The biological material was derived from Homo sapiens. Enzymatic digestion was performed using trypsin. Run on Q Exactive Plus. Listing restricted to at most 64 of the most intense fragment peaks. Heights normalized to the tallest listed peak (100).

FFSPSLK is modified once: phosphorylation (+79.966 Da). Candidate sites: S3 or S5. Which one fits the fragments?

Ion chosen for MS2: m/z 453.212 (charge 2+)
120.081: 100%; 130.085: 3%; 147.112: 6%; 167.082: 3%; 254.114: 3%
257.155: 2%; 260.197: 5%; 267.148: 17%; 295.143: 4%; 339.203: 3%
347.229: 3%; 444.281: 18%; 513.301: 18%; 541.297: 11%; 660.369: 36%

S3 bears the modification, and the peptide is FFS[+79.9663]PSLK. Supporting ion data: y_3 at 347.229 and y_4 at 444.281. Fit: S3, not S5.

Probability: 0.99
Fragment assignments: [(120.081, "Imm-F"), (130.085, "y_1-NH3"), (147.112, "y_1"), (257.155, "y_5-H3PO4(2+)"), (260.197, "y_2"), (267.148, "a_2"), (295.143, "b_2"), (347.229, "y_3"), (444.281, "y_4"), (513.301, "y_5-H3PO4"), (660.369, "y_6-H3PO4")]